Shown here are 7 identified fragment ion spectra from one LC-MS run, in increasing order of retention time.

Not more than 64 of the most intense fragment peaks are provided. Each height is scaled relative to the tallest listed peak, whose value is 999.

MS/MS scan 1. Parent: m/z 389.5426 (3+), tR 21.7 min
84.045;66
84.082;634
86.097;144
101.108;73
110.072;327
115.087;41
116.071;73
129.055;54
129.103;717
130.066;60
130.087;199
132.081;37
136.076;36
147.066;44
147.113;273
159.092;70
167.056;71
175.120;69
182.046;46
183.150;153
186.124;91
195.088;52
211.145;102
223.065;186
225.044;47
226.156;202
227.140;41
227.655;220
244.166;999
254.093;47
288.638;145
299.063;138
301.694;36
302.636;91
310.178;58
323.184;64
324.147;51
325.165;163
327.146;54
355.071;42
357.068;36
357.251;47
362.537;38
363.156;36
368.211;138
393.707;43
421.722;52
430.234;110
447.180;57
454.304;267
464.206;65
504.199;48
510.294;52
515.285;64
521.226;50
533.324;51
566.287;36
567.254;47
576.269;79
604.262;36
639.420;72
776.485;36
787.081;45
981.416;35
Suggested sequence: M[+15.9949]GWHGKPLPK (99%)
Error: -0.6 ppm
Fragment annotation:
84.045;66 "?"
84.082;634 "K-NH3 immonium"
86.097;144 "L/I immonium"
101.108;73 "K immonium"
110.072;327 "H immonium"
115.087;41 "?"
116.071;73 "?"
129.055;54 "?"
129.103;717 "y1-H2O"
130.066;60 "?"
130.087;199 "y1-NH3"
132.081;37 "?"
136.076;36 "?"
147.066;44 "?"
147.113;273 "y1"
159.092;70 "W immonium"
167.056;71 "?"
175.120;69 "?"
182.046;46 "?"
183.150;153 "?"
186.124;91 "?"
195.088;52 "?"
211.145;102 "?"
223.065;186 "?"
225.044;47 "?"
226.156;202 "y2-H2O"
227.140;41 "y2-NH3"
227.655;220 "y4(2+)"
244.166;999 "y2"
254.093;47 "?"
288.638;145 "?"
299.063;138 "?"
301.694;36 "?"
302.636;91 "?"
310.178;58 "?"
323.184;64 "HGK internal"
324.147;51 "?"
325.165;163 "?"
327.146;54 "b3-CH4SO"
355.071;42 "?"
357.068;36 "?"
357.251;47 "y3"
362.537;38 "?"
363.156;36 "?"
368.211;138 "precursor-CH4SO(3+)"
393.707;43 "?"
421.722;52 "?"
430.234;110 "?"
447.180;57 "?"
454.304;267 "y4"
464.206;65 "b4-CH4SO"
504.199;48 "?"
510.294;52 "y9(2+)"
515.285;64 "?"
521.226;50 "b5-CH4SO"
533.324;51 "?"
566.287;36 "?"
567.254;47 "?"
576.269;79 "?"
604.262;36 "?"
639.420;72 "y6"
776.485;36 "y7"
787.081;45 "?"
981.416;35 "?"

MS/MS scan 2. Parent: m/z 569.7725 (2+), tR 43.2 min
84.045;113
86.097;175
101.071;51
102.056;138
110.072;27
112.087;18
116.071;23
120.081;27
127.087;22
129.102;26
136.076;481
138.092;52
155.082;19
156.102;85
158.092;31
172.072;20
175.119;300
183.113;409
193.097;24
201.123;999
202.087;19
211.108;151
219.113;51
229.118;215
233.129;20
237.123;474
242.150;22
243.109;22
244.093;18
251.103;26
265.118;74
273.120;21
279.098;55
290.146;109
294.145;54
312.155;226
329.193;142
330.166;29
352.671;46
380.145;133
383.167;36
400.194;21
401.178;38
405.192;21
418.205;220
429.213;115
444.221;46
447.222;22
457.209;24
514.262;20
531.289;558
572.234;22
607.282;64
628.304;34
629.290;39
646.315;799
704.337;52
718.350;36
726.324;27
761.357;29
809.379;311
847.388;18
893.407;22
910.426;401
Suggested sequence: EVTYDLQDR (99%)
Error: +0.2 ppm
From protein: glycine hydroxymethyltransferase (LOC127377667, A0A8C4H5R4)
Fragment annotation:
84.045;113 "E-H2O immonium"
86.097;175 "L/I immonium"
101.071;51 "Q immonium"
102.056;138 "a1"
110.072;27 "?"
112.087;18 "R-NH3 immonium"
116.071;23 "?"
120.081;27 "?"
127.087;22 "?"
129.102;26 "?"
136.076;481 "Y immonium"
138.092;52 "?"
155.082;19 "?"
156.102;85 "?"
158.092;31 "y1-NH3"
172.072;20 "?"
175.119;300 "y1"
183.113;409 "?"
193.097;24 "?"
201.123;999 "a2"
202.087;19 "?"
211.108;151 "b2-H2O"
219.113;51 "?"
229.118;215 "b2"
233.129;20 "?"
237.123;474 "TY-CO internal"
242.150;22 "LQ internal"
243.109;22 "?"
244.093;18 "QD internal"
251.103;26 "YD-CO internal"
265.118;74 "TY internal"
273.120;21 "y2-NH3"
279.098;55 "YD internal"
290.146;109 "y2"
294.145;54 "?"
312.155;226 "b3-H2O"
329.193;142 "?"
330.166;29 "b3"
352.671;46 "?"
380.145;133 "TYD internal"
383.167;36 "?"
400.194;21 "y3-H2O"
401.178;38 "y3-NH3"
405.192;21 "y6(2+)"
418.205;220 "y3"
429.213;115 "?"
444.221;46 "?"
447.222;22 "?"
457.209;24 "?"
514.262;20 "y4-NH3"
531.289;558 "y4"
572.234;22 "?"
607.282;64 "?"
628.304;34 "y5-H2O"
629.290;39 "y5-NH3"
646.315;799 "y5"
704.337;52 "?"
718.350;36 "?"
726.324;27 "?"
761.357;29 "?"
809.379;311 "y6"
847.388;18 "?"
893.407;22 "y7-NH3"
910.426;401 "y7"

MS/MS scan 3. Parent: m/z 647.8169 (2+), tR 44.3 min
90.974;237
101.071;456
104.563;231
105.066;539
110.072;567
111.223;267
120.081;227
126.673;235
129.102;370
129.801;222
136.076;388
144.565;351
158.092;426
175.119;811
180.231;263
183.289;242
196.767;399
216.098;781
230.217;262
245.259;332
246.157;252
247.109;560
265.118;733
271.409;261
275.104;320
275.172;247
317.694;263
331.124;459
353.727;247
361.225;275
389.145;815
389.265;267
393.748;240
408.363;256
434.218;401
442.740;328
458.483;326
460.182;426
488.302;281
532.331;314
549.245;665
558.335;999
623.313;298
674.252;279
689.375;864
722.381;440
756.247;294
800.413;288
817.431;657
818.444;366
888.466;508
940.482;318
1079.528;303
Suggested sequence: EYNAQMAAVAAR (90%)
Error: +4.4 ppm
Fragment annotation:
90.974;237 "?"
101.071;456 "Q immonium"
104.563;231 "?"
105.066;539 "?"
110.072;567 "?"
111.223;267 "?"
120.081;227 "?"
126.673;235 "?"
129.102;370 "?"
129.801;222 "?"
136.076;388 "Y immonium"
144.565;351 "?"
158.092;426 "y1-NH3"
175.119;811 "y1"
180.231;263 "?"
183.289;242 "?"
196.767;399 "?"
216.098;781 "?"
230.217;262 "?"
245.259;332 "?"
246.157;252 "y2"
247.109;560 "?"
265.118;733 "a2"
271.409;261 "?"
275.104;320 "b2-H2O"
275.172;247 "?"
317.694;263 "?"
331.124;459 "?"
353.727;247 "?"
361.225;275 "?"
389.145;815 "b3-H2O"
389.265;267 "?"
393.748;240 "?"
408.363;256 "?"
434.218;401 "?"
442.740;328 "?"
458.483;326 "?"
460.182;426 "b4-H2O"
488.302;281 "?"
532.331;314 "?"
549.245;665 "?"
558.335;999 "y6"
623.313;298 "?"
674.252;279 "?"
689.375;864 "y7"
722.381;440 "?"
756.247;294 "?"
800.413;288 "y8-NH3"
817.431;657 "y8"
818.444;366 "?"
888.466;508 "y9"
940.482;318 "?"
1079.528;303 "?"

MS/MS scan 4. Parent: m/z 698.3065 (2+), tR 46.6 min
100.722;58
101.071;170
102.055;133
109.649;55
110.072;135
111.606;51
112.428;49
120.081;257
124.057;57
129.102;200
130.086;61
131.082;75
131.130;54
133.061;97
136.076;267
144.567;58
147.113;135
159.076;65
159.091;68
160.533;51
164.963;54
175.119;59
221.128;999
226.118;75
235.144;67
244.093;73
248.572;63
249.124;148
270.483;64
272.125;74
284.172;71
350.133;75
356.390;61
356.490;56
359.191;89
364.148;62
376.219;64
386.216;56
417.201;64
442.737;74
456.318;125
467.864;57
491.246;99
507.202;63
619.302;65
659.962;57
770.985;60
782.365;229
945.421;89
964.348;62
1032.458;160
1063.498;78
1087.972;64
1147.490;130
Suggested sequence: TFDSYYQDQTK (99%)
Error: -0.4 ppm
From protein: Alpha-mannosidase (man2a1, A0A8P4K163)
Fragment annotation:
100.722;58 "?"
101.071;170 "Q immonium"
102.055;133 "?"
109.649;55 "?"
110.072;135 "?"
111.606;51 "?"
112.428;49 "?"
120.081;257 "F immonium"
124.057;57 "?"
129.102;200 "y1-H2O"
130.086;61 "y1-NH3"
131.082;75 "?"
131.130;54 "?"
133.061;97 "?"
136.076;267 "Y immonium"
144.567;58 "?"
147.113;135 "y1"
159.076;65 "?"
159.091;68 "?"
160.533;51 "?"
164.963;54 "?"
175.119;59 "?"
221.128;999 "a2"
226.118;75 "?"
235.144;67 "?"
244.093;73 "QD internal"
248.572;63 "?"
249.124;148 "b2"
270.483;64 "?"
272.125;74 "?"
284.172;71 "?"
350.133;75 "FDS internal"
356.390;61 "?"
356.490;56 "?"
359.191;89 "y3-NH3"
364.148;62 "b3"
376.219;64 "y3"
386.216;56 "?"
417.201;64 "?"
442.737;74 "?"
456.318;125 "?"
467.864;57 "?"
491.246;99 "y4"
507.202;63 "?"
619.302;65 "y5"
659.962;57 "?"
770.985;60 "?"
782.365;229 "y6"
945.421;89 "y7"
964.348;62 "?"
1032.458;160 "y8"
1063.498;78 "?"
1087.972;64 "?"
1147.490;130 "y9"

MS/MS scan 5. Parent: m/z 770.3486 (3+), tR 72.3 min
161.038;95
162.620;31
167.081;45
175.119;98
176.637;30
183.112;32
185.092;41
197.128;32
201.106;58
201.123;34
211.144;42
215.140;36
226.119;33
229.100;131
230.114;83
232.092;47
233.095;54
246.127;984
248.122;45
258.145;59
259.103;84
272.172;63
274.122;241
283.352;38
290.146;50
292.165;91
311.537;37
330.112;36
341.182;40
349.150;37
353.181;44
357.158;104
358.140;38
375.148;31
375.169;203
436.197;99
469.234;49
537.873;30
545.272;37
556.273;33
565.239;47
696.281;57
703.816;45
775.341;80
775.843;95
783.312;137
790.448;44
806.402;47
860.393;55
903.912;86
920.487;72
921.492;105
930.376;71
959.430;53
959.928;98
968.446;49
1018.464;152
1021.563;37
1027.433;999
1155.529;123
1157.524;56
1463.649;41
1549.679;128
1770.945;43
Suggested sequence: C[+57.0215]LTQSGISGSYKPFSMETC[+57.0215]R (99%)
Error: -2.0 ppm
From protein: EF-hand domain-containing protein (sri, A0A8P4G3D3)
Fragment annotation:
161.038;95 "?"
162.620;31 "?"
167.081;45 "?"
175.119;98 "y1"
176.637;30 "?"
183.112;32 "IS-H2O internal"
185.092;41 "?"
197.128;32 "LT-H2O internal"
201.106;58 "?"
201.123;34 "IS internal"
211.144;42 "?"
215.140;36 "LT internal"
226.119;33 "?"
229.100;131 "?"
230.114;83 "TQ internal"
232.092;47 "SGS internal"
233.095;54 "?"
246.127;984 "a2"
248.122;45 "?"
258.145;59 "SGI internal"
259.103;84 "?"
272.172;63 "?"
274.122;241 "b2"
283.352;38 "?"
290.146;50 "?"
292.165;91 "YK internal"
311.537;37 "?"
330.112;36 "?"
341.182;40 "?"
349.150;37 "?"
353.181;44 "?"
357.158;104 "b3-H2O"
358.140;38 "?"
375.148;31 "?"
375.169;203 "b3"
436.197;99 "y3"
469.234;49 "?"
537.873;30 "?"
545.272;37 "?"
556.273;33 "?"
565.239;47 "y4"
696.281;57 "y5"
703.816;45 "?"
775.341;80 "y13(2+)"
775.843;95 "y13(2+) 13C"
783.312;137 "y6"
790.448;44 "?"
806.402;47 "?"
860.393;55 "y15(2+)"
903.912;86 "y16(2+)"
920.487;72 "?"
921.492;105 "?"
930.376;71 "y7"
959.430;53 "y17-NH3(2+)"
959.928;98 "y17-NH3(2+) 13C"
968.446;49 "?"
1018.464;152 "y18(2+)"
1021.563;37 "?"
1027.433;999 "y8"
1155.529;123 "y9"
1157.524;56 "?"
1463.649;41 "?"
1549.679;128 "y13"
1770.945;43 "?"

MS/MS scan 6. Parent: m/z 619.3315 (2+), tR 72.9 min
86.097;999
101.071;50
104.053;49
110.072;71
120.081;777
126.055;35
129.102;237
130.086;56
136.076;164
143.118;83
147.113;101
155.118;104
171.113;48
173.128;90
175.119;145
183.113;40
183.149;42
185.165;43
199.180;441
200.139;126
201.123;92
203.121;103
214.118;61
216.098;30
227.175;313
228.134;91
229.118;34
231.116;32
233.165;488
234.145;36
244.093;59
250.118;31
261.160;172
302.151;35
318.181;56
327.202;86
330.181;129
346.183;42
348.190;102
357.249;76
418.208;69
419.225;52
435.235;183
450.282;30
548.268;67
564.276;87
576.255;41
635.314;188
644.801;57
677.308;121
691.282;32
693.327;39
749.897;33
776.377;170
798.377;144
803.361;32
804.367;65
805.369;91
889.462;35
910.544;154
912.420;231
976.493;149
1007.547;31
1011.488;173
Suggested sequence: LLVNYAEPYR (99%)
Error: -1.5 ppm
From protein: Galactocerebrosidase (galcb, A0A8C4NK03)
Fragment annotation:
86.097;999 "L/I immonium"
101.071;50 "?"
104.053;49 "?"
110.072;71 "?"
120.081;777 "?"
126.055;35 "?"
129.102;237 "?"
130.086;56 "?"
136.076;164 "Y immonium"
143.118;83 "?"
147.113;101 "?"
155.118;104 "?"
171.113;48 "?"
173.128;90 "?"
175.119;145 "y1"
183.113;40 "?"
183.149;42 "?"
185.165;43 "?"
199.180;441 "a2"
200.139;126 "?"
201.123;92 "?"
203.121;103 "?"
214.118;61 "?"
216.098;30 "?"
227.175;313 "b2"
228.134;91 "?"
229.118;34 "?"
231.116;32 "?"
233.165;488 "?"
234.145;36 "?"
244.093;59 "?"
250.118;31 "?"
261.160;172 "?"
302.151;35 "?"
318.181;56 "?"
327.202;86 "LVN internal"
330.181;129 "?"
346.183;42 "?"
348.190;102 "?"
357.249;76 "?"
418.208;69 "y3-NH3"
419.225;52 "?"
435.235;183 "y3"
450.282;30 "?"
548.268;67 "?"
564.276;87 "y4"
576.255;41 "?"
635.314;188 "y5"
644.801;57 "?"
677.308;121 "?"
691.282;32 "?"
693.327;39 "?"
749.897;33 "?"
776.377;170 "?"
798.377;144 "y6"
803.361;32 "?"
804.367;65 "?"
805.369;91 "?"
889.462;35 "?"
910.544;154 "?"
912.420;231 "y7"
976.493;149 "?"
1007.547;31 "?"
1011.488;173 "y8"

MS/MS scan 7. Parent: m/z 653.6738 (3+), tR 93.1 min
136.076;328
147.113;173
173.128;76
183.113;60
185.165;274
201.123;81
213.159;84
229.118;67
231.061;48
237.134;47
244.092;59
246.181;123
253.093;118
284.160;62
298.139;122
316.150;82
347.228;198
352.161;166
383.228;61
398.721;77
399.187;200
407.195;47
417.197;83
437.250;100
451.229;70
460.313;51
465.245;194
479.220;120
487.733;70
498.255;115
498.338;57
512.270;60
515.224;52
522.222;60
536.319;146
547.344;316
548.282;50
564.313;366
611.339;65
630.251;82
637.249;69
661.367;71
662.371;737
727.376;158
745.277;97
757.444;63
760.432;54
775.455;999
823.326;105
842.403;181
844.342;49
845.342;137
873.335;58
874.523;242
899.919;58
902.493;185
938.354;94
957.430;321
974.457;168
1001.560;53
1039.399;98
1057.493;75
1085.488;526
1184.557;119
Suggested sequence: LVDHVYDDQVIDSLTVK (99%)
Error: -0.1 ppm
From protein: Dolichyl-diphosphooligosaccharide--protein glycosyltransferase subunit 1 (rpn1, A0A8C4HS16)
Fragment annotation:
136.076;328 "Y immonium"
147.113;173 "y1"
173.128;76 "SL-CO internal"
183.113;60 "SL-H2O internal"
185.165;274 "a2"
201.123;81 "SL internal"
213.159;84 "b2"
229.118;67 "ID internal"
231.061;48 "DD internal"
237.134;47 "HV internal"
244.092;59 "DQ internal"
246.181;123 "y2"
253.093;118 "DH internal"
284.160;62 "?"
298.139;122 "IDS-H2O internal"
316.150;82 "IDS internal"
347.228;198 "y3"
352.161;166 "VDH internal"
383.228;61 "?"
398.721;77 "?"
399.187;200 "?"
407.195;47 "?"
417.197;83 "DSLT internal"
437.250;100 "a4"
451.229;70 "VDHV internal"
460.313;51 "y4"
465.245;194 "b4"
479.220;120 "b8(2+)"
487.733;70 "?"
498.255;115 "?"
498.338;57 "?"
512.270;60 "?"
515.224;52 "DHVY internal"
522.222;60 "?"
536.319;146 "a5"
547.344;316 "y5"
548.282;50 "?"
564.313;366 "b5"
611.339;65 "?"
630.251;82 "?"
637.249;69 "?"
661.367;71 "?"
662.371;737 "y6"
727.376;158 "b6"
745.277;97 "?"
757.444;63 "y7-H2O"
760.432;54 "?"
775.455;999 "y7"
823.326;105 "?"
842.403;181 "b7"
844.342;49 "?"
845.342;137 "?"
873.335;58 "?"
874.523;242 "y8"
899.919;58 "?"
902.493;185 "?"
938.354;94 "?"
957.430;321 "b8"
974.457;168 "?"
1001.560;53 "?"
1039.399;98 "?"
1057.493;75 "a9"
1085.488;526 "b9"
1184.557;119 "b10"

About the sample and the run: Sample species: Dicentrarchus labrax. Experimental condition: material: liver; time: 85 days of feeding. Digestion enzyme: trypsin. Data acquired on Q Exactive.